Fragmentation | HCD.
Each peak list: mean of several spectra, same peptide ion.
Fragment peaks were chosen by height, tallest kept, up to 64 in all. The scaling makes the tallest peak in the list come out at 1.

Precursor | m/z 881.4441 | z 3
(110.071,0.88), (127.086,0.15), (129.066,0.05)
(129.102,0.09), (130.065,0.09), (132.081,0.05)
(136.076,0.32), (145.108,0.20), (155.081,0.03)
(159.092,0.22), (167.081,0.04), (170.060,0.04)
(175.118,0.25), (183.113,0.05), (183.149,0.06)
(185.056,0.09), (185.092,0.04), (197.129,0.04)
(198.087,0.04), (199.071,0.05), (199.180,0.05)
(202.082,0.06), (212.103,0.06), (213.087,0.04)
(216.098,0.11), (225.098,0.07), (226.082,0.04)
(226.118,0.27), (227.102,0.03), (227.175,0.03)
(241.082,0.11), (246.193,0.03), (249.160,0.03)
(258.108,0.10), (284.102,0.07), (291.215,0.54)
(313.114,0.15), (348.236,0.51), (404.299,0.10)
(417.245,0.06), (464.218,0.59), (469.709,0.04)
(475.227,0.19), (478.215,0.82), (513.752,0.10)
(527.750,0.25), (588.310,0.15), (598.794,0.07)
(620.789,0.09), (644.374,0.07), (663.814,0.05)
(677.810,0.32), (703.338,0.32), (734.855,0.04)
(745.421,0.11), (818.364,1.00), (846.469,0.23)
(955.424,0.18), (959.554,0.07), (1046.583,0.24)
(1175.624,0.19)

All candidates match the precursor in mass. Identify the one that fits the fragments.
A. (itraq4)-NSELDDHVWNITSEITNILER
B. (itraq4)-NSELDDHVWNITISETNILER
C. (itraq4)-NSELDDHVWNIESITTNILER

C fits best. Matches among the b and y ions: 14 for A, 14 for B and 17 for C.

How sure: 99%
Assignments:
* 110.071 = immonium H
* 145.108 = tag ion
* 159.092 = immonium W
* 175.118 = y1
* 198.087 = int TN-18
* 199.180 = int IL-28
* 216.098 = int TN
* 227.175 = int IL
* 417.245 = y3
* 475.227 = b3
* 478.215 = b7(2+)
* 527.750 = b8(2+)
* 588.310 = b4
* 620.789 = b9(2+)
* 644.374 = y5
* 677.810 = b10(2+)
* 703.338 = b5
* 745.421 = y6
* 818.364 = b6
* 846.469 = y7
* 955.424 = b7
* 959.554 = y8
* 1046.583 = y9
* 1175.624 = y10